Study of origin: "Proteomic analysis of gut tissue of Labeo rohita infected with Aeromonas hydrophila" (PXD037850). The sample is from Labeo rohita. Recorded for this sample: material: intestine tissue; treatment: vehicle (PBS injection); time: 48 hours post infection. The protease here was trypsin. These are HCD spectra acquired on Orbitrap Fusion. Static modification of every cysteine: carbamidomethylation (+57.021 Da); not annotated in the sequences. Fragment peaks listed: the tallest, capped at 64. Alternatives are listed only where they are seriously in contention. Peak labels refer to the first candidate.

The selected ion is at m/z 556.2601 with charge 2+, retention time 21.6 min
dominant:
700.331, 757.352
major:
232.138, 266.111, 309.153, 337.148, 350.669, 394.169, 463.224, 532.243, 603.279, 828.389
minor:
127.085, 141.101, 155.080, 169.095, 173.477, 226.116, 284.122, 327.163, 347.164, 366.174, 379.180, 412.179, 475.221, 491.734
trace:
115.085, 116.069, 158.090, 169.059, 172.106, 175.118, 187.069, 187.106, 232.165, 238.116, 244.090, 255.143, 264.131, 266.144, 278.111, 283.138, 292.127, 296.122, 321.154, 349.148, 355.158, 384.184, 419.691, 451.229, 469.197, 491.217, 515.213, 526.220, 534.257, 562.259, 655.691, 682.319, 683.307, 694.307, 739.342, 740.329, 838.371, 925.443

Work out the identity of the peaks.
{"175.118": "y1", "232.138": "y2", "347.164": "y3", "475.221": "y4", "532.243": "y5", "603.279": "y6", "700.331": "y7", "350.669": "y7++", "757.352": "y8", "379.180": "y8++", "828.389": "y9", "925.443": "y10", "463.224": "y10++", "491.734": "y11++", "187.069": "b2", "284.122": "b3", "355.158": "b4", "412.179": "b5", "158.090": "y1-NH3", "515.213": "y5-NH3", "682.319": "y7-H2O", "683.307": "y7-NH3", "739.342": "y8-H2O", "740.329": "y8-NH3", "169.059": "b2-H2O", "266.111": "b3-H2O", "337.148": "b4-H2O", "394.169": "b5-H2O", "491.217": "b6-H2O", "562.259": "b7-H2O", "327.163": "a4", "384.184": "a5", "127.085": "internal-GP-CO", "141.101": "internal-PA-CO", "155.080": "internal-GP", "169.095": "internal-PA", "226.116": "internal-GPA", "244.090": "internal-QD", "283.138": "internal-GPAG", "451.229": "internal-PAGPAG", "469.197": "internal-PAGQD", "526.220": "internal-PAGQDG"}

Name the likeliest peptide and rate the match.
EGPAGPAGQDGR, 0.99

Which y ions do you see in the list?
y1, y2, y3, y4, y5, y6, y7, y8, y9, y10 and y11.

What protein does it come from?
Collagen alpha-2(I) chain (H4Q32_006144, A0ABQ8LQA5), residues 460 to 471 (other genes whose proteins hold it: 2).

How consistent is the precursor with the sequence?
+0.2 ppm, based on a calculated m/z of 556.2600.

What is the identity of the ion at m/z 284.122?
The signal at m/z 284.122 is annotated b3: the first 3 residues (EGP), charge 1+.